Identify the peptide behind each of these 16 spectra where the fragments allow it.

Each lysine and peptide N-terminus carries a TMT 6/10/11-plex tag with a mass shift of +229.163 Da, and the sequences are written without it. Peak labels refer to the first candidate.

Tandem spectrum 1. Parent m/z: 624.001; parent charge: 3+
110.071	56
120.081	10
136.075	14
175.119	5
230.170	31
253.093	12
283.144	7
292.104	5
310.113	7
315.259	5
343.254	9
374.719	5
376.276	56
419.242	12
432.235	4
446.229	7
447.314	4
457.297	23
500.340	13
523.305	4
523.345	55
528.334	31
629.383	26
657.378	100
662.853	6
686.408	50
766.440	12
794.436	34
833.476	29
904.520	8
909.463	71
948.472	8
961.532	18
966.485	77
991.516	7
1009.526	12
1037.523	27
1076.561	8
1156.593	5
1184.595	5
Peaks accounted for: -
Best match: no confident match
Measured neutral mass: 1868.981 Da

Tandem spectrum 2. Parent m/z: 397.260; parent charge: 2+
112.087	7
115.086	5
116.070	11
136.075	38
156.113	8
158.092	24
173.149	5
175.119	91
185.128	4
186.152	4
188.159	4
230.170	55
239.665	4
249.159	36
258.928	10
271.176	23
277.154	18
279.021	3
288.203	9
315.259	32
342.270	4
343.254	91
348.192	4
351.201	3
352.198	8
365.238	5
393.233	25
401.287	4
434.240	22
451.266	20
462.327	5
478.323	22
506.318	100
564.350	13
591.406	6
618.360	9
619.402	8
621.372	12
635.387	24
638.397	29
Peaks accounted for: -
Best match: unidentified
Measured neutral mass: 792.505 Da

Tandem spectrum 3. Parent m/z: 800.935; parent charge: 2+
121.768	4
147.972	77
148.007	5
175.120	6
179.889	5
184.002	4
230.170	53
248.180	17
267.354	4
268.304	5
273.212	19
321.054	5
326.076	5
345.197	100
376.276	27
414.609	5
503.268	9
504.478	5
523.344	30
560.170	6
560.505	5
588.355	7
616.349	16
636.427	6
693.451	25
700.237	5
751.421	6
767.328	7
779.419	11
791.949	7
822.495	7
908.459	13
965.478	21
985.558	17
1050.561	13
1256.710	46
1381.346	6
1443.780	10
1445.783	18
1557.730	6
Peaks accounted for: -
Best match: unknown
Measured neutral mass: 1599.855 Da

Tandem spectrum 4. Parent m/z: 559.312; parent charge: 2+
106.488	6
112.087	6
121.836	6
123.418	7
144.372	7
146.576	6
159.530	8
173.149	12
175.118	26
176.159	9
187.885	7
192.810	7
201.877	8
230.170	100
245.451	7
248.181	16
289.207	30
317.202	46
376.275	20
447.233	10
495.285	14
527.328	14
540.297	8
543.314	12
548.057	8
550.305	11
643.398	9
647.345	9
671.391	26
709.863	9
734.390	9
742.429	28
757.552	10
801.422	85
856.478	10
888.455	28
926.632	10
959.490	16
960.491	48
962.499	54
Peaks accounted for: y1 at 175.118, y4 at 447.233, y6 at 647.345, y8 at 801.422, b1 at 317.202, b5 at 671.391, b6 at 742.429, b7 at 856.478, b4-H2O at 540.297, a1 at 289.207, a5 at 643.398, prec-H2O^2 at 550.305, immonium R-NH3 at 112.087, whole tag at 230.170
Best match: SPGSIANSR - very likely
Theoretical neutral mass: 1116.6090 Da
Backbone bonds with an ion: 6 of 8
Protein match: 7-dehydrocholesterol reductase (DHCR7, A0A8C0PLQ7)
Taxon: Canis lupus
Measured neutral mass: 1116.609 Da
Residues whose order the peaks leave open: P2-G3, S4-I5

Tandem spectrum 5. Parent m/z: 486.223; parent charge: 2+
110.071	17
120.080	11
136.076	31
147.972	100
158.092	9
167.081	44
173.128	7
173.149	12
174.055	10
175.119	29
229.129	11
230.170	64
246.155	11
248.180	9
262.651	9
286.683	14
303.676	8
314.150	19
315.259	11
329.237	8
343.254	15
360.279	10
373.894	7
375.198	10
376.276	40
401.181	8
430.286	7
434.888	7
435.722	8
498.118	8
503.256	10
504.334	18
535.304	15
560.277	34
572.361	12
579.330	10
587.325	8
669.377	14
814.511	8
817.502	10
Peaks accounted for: -
Best match: not identified
Measured neutral mass: 970.431 Da

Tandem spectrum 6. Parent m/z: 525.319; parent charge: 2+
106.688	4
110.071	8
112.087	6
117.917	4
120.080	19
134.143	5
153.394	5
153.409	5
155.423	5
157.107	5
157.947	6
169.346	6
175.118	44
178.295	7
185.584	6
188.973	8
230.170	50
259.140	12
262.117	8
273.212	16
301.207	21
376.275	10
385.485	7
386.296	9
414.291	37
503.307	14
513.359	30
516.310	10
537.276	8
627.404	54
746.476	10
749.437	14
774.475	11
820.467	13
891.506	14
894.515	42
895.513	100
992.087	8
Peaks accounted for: y1 at 175.118, y4 at 537.276, y6 at 749.437, b1 at 301.207, b2 at 414.291, b3 at 513.359, b4 at 627.404, b5 at 774.475, y1-H2O at 157.107, y2-NH3 at 259.140, a1 at 273.212, a2 at 386.296, a5 at 746.476, prec-H2O^2 at 516.310, internal NF at 262.117, immonium R-NH3 at 112.087, immonium F at 120.080, whole tag at 230.170
Best match: ALVNFTR - very likely
Theoretical neutral mass: 1048.6232 Da
Backbone bonds with an ion: 6 of 6
Protein match: Basement membrane-specific heparan sulfate proteoglycan core protein (HSPG2, A0A8C0RAX9)
Taxon: Canis lupus
Measured neutral mass: 1048.623 Da
Residues whose order the peaks leave open: none

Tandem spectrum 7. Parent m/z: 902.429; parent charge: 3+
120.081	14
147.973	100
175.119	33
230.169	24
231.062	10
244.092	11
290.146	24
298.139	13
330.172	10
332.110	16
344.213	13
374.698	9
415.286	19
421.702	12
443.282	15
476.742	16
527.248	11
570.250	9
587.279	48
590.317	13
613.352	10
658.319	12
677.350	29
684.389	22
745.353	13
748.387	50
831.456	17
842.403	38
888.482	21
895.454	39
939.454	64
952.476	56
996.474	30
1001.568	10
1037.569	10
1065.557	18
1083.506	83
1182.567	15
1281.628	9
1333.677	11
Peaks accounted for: -
Best match: unknown
Measured neutral mass: 2704.265 Da

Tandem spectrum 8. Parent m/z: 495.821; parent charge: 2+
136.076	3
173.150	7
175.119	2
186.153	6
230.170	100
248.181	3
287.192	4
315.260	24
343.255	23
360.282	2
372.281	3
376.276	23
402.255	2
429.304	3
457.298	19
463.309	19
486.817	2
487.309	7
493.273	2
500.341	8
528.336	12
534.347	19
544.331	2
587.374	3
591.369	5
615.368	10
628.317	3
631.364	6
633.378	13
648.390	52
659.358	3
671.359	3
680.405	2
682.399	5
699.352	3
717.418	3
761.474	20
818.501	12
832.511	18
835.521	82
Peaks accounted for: -
Best match: no peptide assigned
Measured neutral mass: 989.627 Da

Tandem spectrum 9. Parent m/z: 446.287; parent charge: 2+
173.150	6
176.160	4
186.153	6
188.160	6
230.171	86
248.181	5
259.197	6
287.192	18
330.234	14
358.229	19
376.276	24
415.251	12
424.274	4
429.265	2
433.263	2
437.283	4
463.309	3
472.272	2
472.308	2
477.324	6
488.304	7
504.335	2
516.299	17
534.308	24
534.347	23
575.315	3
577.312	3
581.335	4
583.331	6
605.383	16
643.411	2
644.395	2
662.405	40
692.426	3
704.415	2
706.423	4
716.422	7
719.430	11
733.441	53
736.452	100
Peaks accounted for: -
Best match: no peptide assigned
Measured neutral mass: 890.559 Da

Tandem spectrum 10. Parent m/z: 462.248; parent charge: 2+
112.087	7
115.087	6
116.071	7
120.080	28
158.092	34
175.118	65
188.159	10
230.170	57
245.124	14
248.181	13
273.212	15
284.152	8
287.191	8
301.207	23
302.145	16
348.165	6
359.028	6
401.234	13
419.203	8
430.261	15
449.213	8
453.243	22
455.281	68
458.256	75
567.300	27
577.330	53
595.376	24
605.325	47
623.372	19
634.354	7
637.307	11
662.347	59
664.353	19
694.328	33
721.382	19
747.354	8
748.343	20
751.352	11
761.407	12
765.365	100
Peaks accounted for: -
Best match: unidentified
Measured neutral mass: 922.481 Da

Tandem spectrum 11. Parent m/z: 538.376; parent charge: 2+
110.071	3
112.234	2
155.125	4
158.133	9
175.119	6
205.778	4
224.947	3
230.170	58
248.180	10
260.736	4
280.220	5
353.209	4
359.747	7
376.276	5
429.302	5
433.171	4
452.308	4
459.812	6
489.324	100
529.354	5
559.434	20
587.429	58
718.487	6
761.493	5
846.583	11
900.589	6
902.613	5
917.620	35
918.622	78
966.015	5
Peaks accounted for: -
Best match: unidentified
Measured neutral mass: 1074.737 Da

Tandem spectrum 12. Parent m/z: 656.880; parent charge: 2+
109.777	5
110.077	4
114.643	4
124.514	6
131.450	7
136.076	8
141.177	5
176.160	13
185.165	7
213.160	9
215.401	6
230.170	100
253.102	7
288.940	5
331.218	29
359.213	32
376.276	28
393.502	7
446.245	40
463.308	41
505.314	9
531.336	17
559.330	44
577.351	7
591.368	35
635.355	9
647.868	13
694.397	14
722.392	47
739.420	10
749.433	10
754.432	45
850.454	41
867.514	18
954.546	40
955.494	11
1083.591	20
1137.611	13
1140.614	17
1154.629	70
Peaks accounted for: y1 at 376.276, y3 at 591.368, y4 at 754.432, y5 at 867.514, b1 at 331.218, b2 at 446.245, b3 at 559.330, b4 at 722.392, a3 at 531.336, a4 at 694.397, immonium Y at 136.076, whole tag at 230.170
Best match: TDLYTNK - likely
Measured neutral mass: 1311.745 Da

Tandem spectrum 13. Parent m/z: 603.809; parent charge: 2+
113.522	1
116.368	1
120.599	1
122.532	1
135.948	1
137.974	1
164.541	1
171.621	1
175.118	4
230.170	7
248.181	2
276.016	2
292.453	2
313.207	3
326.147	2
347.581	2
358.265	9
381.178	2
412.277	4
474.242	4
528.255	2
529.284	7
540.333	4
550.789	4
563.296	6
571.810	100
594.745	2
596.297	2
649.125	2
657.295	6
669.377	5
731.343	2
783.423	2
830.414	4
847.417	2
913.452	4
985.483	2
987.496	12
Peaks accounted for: y1 at 175.118, y4 at 474.242, y6 at 731.343, y7 at 830.414, b5 at 847.417, b2-CH4SO at 412.277, b3-CH4SO at 540.333, b4-CH4SO at 669.377, b5-CH4SO at 783.423, prec-CH4SO^2 at 571.810, whole tag at 230.170
Best match: M(+15.99)VQENGQR - very likely
Theoretical neutral mass: 1205.6026 Da
Backbone bonds with an ion: 5 of 7
Measured neutral mass: 1205.603 Da
Residues whose order the peaks leave open: Q3-E4, G6-Q7

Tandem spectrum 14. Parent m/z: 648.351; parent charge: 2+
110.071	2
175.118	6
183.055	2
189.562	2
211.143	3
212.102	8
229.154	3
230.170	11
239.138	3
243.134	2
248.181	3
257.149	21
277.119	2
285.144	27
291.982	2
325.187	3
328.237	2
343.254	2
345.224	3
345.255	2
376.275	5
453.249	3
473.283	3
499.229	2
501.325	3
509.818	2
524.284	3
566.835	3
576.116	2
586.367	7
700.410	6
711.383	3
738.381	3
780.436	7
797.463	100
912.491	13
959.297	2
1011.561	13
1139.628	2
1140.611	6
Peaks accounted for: -
Best match: unknown
Measured neutral mass: 1294.687 Da

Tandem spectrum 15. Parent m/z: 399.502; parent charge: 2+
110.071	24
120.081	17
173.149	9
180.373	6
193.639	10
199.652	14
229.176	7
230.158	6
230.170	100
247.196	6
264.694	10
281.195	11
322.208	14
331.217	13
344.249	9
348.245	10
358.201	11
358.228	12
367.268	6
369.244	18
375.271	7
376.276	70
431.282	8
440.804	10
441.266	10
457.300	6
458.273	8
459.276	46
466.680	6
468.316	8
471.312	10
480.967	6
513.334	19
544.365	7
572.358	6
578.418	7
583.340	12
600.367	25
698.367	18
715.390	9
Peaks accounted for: -
Best match: not identified
Measured neutral mass: 796.989 Da

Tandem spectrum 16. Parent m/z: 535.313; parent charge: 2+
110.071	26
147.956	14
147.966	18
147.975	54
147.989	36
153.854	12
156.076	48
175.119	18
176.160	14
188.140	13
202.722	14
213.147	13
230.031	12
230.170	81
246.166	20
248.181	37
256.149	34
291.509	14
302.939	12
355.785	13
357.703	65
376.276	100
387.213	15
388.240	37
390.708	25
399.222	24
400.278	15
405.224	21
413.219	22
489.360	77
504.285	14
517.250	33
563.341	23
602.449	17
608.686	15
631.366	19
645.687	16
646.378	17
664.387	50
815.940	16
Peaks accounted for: -
Best match: unidentified
Measured neutral mass: 1068.611 Da

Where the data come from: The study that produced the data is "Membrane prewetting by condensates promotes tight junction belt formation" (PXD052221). Derived from Canis lupus familiaris. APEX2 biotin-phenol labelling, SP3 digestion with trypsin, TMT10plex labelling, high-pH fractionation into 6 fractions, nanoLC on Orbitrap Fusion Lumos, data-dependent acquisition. Proteolysis was carried out with trypsin. Recorded on Orbitrap Fusion Lumos.